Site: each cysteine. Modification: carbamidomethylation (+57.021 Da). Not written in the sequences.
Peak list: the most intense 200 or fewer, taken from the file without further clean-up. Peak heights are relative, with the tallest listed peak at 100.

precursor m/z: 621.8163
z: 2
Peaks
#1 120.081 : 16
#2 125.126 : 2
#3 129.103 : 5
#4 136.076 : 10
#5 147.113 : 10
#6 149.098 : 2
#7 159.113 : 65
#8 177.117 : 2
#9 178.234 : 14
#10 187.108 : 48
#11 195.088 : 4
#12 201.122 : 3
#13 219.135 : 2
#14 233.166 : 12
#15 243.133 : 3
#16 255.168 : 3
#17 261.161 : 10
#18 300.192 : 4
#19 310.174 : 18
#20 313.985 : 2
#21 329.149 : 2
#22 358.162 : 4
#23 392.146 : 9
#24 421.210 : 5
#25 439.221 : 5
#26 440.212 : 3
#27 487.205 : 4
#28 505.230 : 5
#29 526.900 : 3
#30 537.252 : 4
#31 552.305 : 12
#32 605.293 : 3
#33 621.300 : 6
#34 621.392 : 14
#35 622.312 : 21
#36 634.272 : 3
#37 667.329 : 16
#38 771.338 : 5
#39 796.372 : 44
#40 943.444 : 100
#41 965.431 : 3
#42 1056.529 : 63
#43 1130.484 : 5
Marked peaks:
imm(F): 120.081
y1-H2O: 129.103
imm(Y): 136.076
y1: 147.113
a2: 159.113
b2: 187.108
internal IF-CO: 233.166
internal LE: 243.133
internal IF: 261.161
b3: 300.192
y2: 310.174
internal EDL: 358.162
internal FED: 392.146
y3-H2O: 421.210
y3: 439.221
internal EDLE: 487.205
internal IFED: 505.230
y4: 552.305
y5: 667.329
y6: 796.372
y7: 943.444
y8: 1056.529
Matches: {"SVIFEDLEYK": "firm, 99%"}
Modifications: none
Chemical formula: C58H87N11O19
Calculated mass: 1241.6180 Da
Precursor error: +0.1 ppm
Explained intensity: 81%
Bond coverage: 8 of 9
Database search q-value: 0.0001
Observed mass: 1241.618 Da

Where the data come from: Species in the dataset: Spodoptera frugiperda and Trichoplusia ni. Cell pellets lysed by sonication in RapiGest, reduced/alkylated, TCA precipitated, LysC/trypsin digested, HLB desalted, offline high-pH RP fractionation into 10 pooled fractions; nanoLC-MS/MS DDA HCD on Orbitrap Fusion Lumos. Sample details: strain: High Five; material: cells; extract: tryptic peptides, high pH reversed-phase prefractionated; method: MaxQuant Andromeda peak list, HCD FTMS. The peptides come from proteins digested with trypsin. The peak lists were processed by MaxQuant, which moves fragments of known charge to their 1+ m/z.